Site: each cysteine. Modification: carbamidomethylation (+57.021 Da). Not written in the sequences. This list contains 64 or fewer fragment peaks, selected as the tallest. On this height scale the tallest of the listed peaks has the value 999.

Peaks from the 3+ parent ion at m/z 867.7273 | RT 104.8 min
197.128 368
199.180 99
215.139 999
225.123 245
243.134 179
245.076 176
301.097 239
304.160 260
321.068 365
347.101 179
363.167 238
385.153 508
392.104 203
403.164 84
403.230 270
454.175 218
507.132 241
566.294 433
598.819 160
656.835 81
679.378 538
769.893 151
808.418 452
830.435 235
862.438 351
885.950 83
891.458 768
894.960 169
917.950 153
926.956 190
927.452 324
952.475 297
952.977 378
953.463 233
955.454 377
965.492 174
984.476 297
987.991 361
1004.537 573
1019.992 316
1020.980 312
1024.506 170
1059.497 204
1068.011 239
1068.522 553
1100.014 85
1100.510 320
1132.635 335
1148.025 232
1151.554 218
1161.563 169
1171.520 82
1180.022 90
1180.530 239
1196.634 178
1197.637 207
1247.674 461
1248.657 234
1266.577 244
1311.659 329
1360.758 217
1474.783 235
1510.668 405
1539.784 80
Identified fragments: 304.16 [y_2]; 403.23 [y_3]; 566.29 [y_4]; 679.38 [y_5]; 808.42 [y_6]; 955.45 [y_7]; 1196.63 [y_9]; 598.82 [y_9++]; 1311.66 [y_10]; 769.89 [y_12++]; 862.44 [y_14++]; 926.96 [y_15++]; 984.48 [y_16++]; 1019.99 [y_17++]; 1100.01 [y_18++]; 1180.02 [y_19++]; 243.13 [b_2]; 403.16 [b_3]; 891.46 [y_7-CH4SO]; 1004.54 [y_8-CH4SO]; 1132.64 [y_9-CH4SO]; 1474.78 [y_12-CH4SO]; 830.44 [y_14-CH4SO++]; 894.96 [y_15-CH4SO++]; 917.95 [y_15-H2O++]; 952.48 [y_16-CH4SO++]; 987.99 [y_17-CH4SO++]; 1068.01 [y_18-CH4SO++]; 1148.03 [y_19-CH4SO++]; 1171.52 [y_19-NH3++]; 225.12 [b_2-H2O]; 385.15 [b_3-H2O]; 215.14 [a_2]; 245.08 [internal DE]; 321.07 [internal CC]; 347.10 [internal CAD]; 392.10 [internal CCA]; 507.13 [internal CCAD]; 927.45 [y_15++ isotope]; 952.98 [y_16-CH4SO++ isotope]; 1180.53 [y_19++ isotope]; 1197.64 [y_9 isotope]
Call: EICCADEGQNLDKLM[Oxidation]ELYVER (confidence 0.99)
Modifications: oxidation on M15 | Calculated monoisotopic mass: 2600.1557 Da | Precursor mass error: +1.7 ppm | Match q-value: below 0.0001 | Neutral mass: 2600.160 Da | Order not shown by the fragments: E1-I2, G8-Q9, N10-L11, K13-L14, E20-R21

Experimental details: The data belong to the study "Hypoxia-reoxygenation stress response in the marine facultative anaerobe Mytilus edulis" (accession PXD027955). The analysed material came from Mytilus edulis. Recorded for this sample: material: digestive gland mitochondria; extract: phosphoprotein enrichment; treatment: normoxic control. The peptides result from digestion with trypsin. Measured on Q Exactive.